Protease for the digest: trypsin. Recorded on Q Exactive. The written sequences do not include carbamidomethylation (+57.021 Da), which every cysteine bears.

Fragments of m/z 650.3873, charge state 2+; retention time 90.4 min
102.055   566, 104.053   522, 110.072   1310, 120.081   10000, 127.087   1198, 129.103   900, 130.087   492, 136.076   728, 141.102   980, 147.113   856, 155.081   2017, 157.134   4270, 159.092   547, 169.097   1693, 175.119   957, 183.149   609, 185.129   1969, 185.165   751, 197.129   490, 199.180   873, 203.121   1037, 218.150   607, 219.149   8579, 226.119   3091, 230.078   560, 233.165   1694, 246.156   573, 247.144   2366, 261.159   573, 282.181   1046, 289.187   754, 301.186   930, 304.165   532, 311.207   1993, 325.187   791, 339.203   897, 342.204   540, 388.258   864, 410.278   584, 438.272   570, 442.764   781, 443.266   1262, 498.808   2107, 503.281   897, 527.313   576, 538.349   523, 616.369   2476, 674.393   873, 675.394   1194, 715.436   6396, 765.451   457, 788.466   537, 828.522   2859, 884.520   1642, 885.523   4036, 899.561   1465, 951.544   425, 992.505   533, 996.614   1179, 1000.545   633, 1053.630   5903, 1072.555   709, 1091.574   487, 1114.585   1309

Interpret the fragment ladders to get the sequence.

With a charge of 2+, the precursor at m/z 650.3873 amounts to 1298.760 Da as a neutral molecule.

y-ion ladder, read starting at the C-terminus, from H2O plus a proton (19.018):
y1 147.113: +128.095 = K
y2 218.150: +71.037 = A
y3 289.187: +71.037 = A
y4 388.258: +99.071 = V
y5 503.281: +115.023 = D
y6 616.369: +113.088 = L/I
y7 715.436: +99.067 = V
y8 828.522: +113.086 = L/I
y9 899.561: +71.039 = A
y10 996.614: +97.053 = P
y11 1053.630: +57.016 = G
Difference between MH+ and the last y ion: 246.14 = possibly F + V (order not shown)

b ladder (N-terminus first), start = proton (1.007):
b2 247.144: +246.137 = possibly F + V (order not shown)
b3 304.165: +57.021 = G

That gives <246.137>GPALVLDVAAK; these steps do not settle the rest. I and L are not distinguished.

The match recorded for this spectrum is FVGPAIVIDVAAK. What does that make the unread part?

246.137 = FV (calculated 246.137)
Peptide mass: 1298.760 Da (calculated).

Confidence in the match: 99%
Peak labels: {"147.11": "y1", "218.15": "y2", "289.19": "y3", "388.26": "y4", "503.28": "y5", "616.37": "y6", "715.44": "y7", "828.52": "y8", "899.56": "y9", "996.61": "y10", "498.81": "y10++", "1053.63": "y11", "527.31": "y11++", "247.14": "b2", "304.17": "b3", "129.10": "y1-H2O", "130.09": "y1-NH3", "219.15": "a2", "127.09": "int. GP-CO", "141.10": "int. PA-CO", "155.08": "int. GP", "157.13": "int. AI-CO", "169.10": "int. PA", "185.13": "int. AI", "226.12": "int. GPA", "282.18": "int. PAI", "325.19": "int. VGPA", "339.20": "int. GPAI", "120.08": "imm F"}